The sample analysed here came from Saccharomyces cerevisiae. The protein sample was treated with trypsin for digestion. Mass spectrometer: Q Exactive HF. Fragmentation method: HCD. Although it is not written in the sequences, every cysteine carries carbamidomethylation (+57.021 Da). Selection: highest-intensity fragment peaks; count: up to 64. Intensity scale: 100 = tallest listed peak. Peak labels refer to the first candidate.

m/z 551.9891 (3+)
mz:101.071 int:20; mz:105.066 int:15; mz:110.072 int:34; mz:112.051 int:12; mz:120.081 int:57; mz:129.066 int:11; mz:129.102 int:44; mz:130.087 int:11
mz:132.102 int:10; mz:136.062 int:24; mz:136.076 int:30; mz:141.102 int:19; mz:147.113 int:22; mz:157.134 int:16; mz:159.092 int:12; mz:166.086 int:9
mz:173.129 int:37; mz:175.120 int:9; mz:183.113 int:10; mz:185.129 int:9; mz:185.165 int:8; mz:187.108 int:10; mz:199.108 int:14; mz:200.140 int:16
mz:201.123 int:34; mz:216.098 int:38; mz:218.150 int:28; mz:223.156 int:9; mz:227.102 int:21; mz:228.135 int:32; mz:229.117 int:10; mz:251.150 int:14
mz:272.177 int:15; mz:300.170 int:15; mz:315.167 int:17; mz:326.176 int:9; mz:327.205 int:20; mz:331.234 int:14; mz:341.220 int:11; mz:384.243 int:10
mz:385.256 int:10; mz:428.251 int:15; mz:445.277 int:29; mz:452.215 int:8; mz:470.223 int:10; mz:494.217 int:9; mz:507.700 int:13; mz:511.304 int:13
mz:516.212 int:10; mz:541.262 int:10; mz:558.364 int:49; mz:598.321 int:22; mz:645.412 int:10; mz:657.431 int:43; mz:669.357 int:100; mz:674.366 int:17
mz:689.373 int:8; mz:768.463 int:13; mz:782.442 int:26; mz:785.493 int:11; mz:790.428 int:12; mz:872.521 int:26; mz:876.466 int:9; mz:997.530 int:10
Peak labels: 669.36: b7, 558.36: y5, 129.10: y1-H2O, 657.43: y6, 201.12: y2-NH3, 445.28: y4, 218.15: y2, 782.44: b8, 872.52: y8, 147.11: y1, 598.32: b6, 327.21: int(VIN), 101.07: imm. Q, 315.17: int(SQV), 200.14: y2-H2O, 105.07: b2-NH3++, 428.25: y4-NH3, 331.23: y3, 768.46: y7-NH3, 785.49: y7, 130.09: y1-NH3, 341.22: int(QVI), 470.22: int(PGSID), 541.26: int(PGSIDA), 997.53: b10, 326.18: b7-H2O++
Match: KPGSIDAISQVINIAK
Conf.: high
Elemental formula: C73H128N20O23 | Theoretical neutral mass: 1652.9461 Da | Mass error: -0.4 ppm | Share of listed intensity explained: 50% | Backbone bonds with an ion: 10 of 15 | Protein: Fatty acid synthase subunit beta (FAS1, P07149) | Neutral mass: 1652.945 Da | Order taken from the database: K1-D6